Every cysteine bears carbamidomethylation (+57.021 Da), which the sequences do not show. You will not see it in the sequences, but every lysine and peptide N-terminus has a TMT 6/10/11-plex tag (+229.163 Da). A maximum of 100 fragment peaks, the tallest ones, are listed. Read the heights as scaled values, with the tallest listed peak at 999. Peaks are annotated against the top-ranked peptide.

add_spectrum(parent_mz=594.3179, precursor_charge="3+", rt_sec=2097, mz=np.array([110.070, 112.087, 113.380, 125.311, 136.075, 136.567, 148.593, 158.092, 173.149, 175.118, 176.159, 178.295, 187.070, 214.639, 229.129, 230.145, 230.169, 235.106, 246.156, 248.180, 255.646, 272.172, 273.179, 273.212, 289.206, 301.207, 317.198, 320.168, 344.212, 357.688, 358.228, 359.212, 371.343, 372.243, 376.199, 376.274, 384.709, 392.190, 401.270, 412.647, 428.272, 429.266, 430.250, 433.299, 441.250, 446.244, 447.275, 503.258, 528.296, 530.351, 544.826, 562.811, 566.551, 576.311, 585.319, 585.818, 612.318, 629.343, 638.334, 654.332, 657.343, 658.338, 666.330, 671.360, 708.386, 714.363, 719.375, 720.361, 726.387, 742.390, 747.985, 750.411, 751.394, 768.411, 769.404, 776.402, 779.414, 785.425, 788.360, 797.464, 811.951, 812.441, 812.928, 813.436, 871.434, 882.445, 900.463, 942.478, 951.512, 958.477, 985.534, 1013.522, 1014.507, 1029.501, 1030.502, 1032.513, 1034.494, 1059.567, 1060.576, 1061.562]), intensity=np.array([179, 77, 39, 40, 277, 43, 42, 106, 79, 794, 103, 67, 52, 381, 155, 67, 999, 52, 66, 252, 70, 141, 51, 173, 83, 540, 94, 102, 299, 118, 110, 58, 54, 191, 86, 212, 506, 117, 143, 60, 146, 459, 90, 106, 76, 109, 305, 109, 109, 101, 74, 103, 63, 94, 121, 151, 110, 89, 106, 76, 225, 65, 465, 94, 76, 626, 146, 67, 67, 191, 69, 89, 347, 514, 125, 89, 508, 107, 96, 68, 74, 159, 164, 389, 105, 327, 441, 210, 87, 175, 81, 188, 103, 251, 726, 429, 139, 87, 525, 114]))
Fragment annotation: 175.118 y1 +R; 272.172 y2 +P; 428.272 y3 +R; 214.639 y3^2+; 671.360 y6 +AGD; 768.411 y7 +P; 384.709 y7^2+; 441.250 y8^2+ +L; 562.811 y11^2+ +GVS; 719.375 y14^2+ +PSE; 344.212 b1 +N; 528.296 b3 +PS; 657.343 b4 +E; 714.363 b5 +G; 813.436 b6 +V; 900.463 b7 +S; 158.092 y1-NH3; 654.332 y6-NH3; 751.394 y7-NH3; 376.199 y7-NH3^2+; 951.512 y9-NH3; 882.445 b7-H2O; 629.343 a4; 112.087 R-NH3 immonium; 230.169 intact tag
Ranking:
1) NPSEGVSLPAGDRPR	90%
PTMs: only the fixed ones
Formula: C72[13C]4H126N23[15N]O25
Precursor mass error: -6.3 ppm
Explained intensity: 39%
Bonds covered: 11 of 14
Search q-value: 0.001
From protein: RNA polymerase II-associated protein 3 (Rpap3, Q9D706)
Protein's organism: Mus musculus
Order taken from the database: P2-S3, A10-D12

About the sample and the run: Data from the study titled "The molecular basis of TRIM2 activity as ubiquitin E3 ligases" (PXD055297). Organisms in this study: Homo sapiens and Mus musculus. Sample details: method: TMT isobaric labelling, high pH reversed-phase fractionation, nanoLC-MS/MS DDA; fraction: fraction 7. Protein cleavage by trypsin. Spectra were acquired by HCD fragmentation.